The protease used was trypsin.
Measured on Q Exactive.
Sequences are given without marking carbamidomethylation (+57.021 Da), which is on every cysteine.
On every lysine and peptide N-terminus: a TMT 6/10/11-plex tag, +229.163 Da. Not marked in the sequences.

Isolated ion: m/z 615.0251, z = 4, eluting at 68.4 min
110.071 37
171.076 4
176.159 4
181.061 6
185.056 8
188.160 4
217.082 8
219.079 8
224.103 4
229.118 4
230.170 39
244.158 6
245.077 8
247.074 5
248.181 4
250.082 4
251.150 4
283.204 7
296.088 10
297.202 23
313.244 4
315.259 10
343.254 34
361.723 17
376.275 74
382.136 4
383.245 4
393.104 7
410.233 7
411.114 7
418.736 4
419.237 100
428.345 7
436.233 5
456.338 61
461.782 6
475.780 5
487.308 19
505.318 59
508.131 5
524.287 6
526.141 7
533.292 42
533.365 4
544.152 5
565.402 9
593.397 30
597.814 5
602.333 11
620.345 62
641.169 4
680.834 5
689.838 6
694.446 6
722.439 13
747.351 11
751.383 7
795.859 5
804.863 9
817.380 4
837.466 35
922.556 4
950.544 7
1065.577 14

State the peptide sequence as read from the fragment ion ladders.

Given a precursor m/z of 615.0251 and a charge of 4+, the neutral mass equals 2456.071 Da.

y-ion ladder, read starting at the C-terminus, from H2O plus a proton (19.018):
y1 376.275: +357.257 = K(+229.16)
y2 505.318: +129.043 = E
y3 620.345: +115.027 = D
y4 751.383: +131.038 = M
Step from the final y ion to the whole peptide (MH+): 1705.70 = a gap that this step does not resolve

With a proton (1.007) as the starting point, the b ladder from the N-terminus reads:
b1 343.254: +342.247 = L/I with the terminal +229.16
b2 456.338: +113.084 = L/I
b3 593.397: +137.059 = H
b4 722.439: +129.042 = E
b5 837.466: +115.027 = D
b6 950.544: +113.078 = L/I
b7 1065.577: +115.033 = D

From b 1065.577, y 751.383 and the neutral mass: 641.13 = a gap that this step does not resolve

Sequence with mass gaps: LLHEDLD<641.13>MDEK. Read L as L or I.

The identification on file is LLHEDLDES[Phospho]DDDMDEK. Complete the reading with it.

ES[Phospho]DDD accounts for the 641.13 gap (calc. 641.122).
Peptide mass: 2456.071 Da (calculated).

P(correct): 0.99
Matched peaks:
b5^2: 419.237
y1: 376.275
y3: 620.345
b2: 456.338
y2: 505.318
b7^2: 533.292
cleaved tag: 230.170
immonium H: 110.071
b5: 837.466
b1: 343.254
b3: 593.397
b3^2: 297.202
y2-H2O: 487.308
b4^2: 361.723
b7: 1065.577
b4: 722.439
b11-H3PO4^2: 747.351
y3-H2O: 602.333
a1: 315.259
b12-H3PO4^2: 804.863
a3: 565.402
ED internal: 245.077
DM-CO internal: 219.079
ED-CO internal: 217.082
y4: 751.383
b5-H2O^2: 410.233
b6: 950.544
a2: 428.345
b7-H2O^2: 524.287
b10-H3PO4^2: 689.838
a4: 694.446
y2-H2O^2: 244.158
b6^2: 475.780
b8^2: 597.814
DM internal: 247.074
DL internal: 229.118
HED internal: 382.136
a6: 922.556
LH internal: 251.150